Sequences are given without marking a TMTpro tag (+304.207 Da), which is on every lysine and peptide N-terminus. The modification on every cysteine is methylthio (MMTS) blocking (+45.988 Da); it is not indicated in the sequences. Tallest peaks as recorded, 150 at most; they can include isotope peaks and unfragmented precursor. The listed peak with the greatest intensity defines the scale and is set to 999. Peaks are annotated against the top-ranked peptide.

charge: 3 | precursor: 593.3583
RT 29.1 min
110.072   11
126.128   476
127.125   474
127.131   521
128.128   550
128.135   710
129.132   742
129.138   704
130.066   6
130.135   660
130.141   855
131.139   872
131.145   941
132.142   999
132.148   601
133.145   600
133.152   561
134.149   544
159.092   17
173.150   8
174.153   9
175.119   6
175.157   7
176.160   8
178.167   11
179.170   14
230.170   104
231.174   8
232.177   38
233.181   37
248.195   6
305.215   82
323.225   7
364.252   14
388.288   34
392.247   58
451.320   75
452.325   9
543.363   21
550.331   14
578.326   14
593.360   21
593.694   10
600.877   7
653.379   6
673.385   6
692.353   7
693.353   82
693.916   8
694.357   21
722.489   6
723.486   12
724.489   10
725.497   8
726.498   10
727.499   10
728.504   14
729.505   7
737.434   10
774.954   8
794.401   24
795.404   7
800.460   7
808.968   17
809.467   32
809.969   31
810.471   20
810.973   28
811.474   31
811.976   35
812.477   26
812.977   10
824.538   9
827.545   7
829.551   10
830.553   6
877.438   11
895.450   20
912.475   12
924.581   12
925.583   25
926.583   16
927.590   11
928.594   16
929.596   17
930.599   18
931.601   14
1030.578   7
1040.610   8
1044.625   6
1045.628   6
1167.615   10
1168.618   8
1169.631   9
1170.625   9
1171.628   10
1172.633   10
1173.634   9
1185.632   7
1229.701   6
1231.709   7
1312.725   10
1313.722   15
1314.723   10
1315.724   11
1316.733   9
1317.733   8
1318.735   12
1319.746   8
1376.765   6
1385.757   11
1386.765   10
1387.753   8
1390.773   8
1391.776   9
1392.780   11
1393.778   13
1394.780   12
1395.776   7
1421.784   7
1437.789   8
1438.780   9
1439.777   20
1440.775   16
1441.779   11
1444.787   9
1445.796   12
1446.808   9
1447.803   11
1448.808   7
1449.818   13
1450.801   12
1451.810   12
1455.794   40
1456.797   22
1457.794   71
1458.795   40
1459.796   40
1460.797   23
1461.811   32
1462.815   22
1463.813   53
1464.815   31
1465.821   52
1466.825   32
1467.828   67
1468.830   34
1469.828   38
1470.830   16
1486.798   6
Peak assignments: 451.320 y1 +K, 543.363 y4^2 +TTK, 600.877 y5^2 +D, 693.916 y6^2 +W, 392.247 b1 +S, 578.326 b2 +W, 693.353 b3 +D, 794.401 b4 +T, 895.450 b5 +T, 877.438 b5-H2O, 364.252 a1, 550.331 a2, 593.360 p^3, 159.092 imm(W), 305.215 cleaved tag, 126.128 tag reporter, 127.125 tag reporter, 127.131 tag reporter, 128.128 tag reporter, 128.135 tag reporter, 129.132 tag reporter, 129.138 tag reporter, 130.135 tag reporter, 130.141 tag reporter, 131.139 tag reporter, 131.145 tag reporter, 132.142 tag reporter, 132.148 tag reporter, 133.145 tag reporter, 133.152 tag reporter, 134.149 tag reporter, 452.325 y1+i, 593.694 p^3+i, 694.357 b3+i, 795.404 b4+i
Sequences that fit:
#1 SWDTTKK (prob. 99%)
Chemical formula: C62[13C]21H135N13[15N]6O22 | Monoisotopic mass: 1777.0556 Da | Share of listed intensity explained: 86% | Bonds covered: 6 of 6 | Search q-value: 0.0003 | From protein: Heterogeneous nuclear ribonucleoprotein D0 (HNRNPD, Q14103) | Neutral mass: 1777.053 Da

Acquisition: Taxon: Homo sapiens. Sample details: strain: LNCaP; material: nuclear lysate. Cleaved with trypsin. Recorded with HCD fragmentation (instrument: Orbitrap Exploris 480).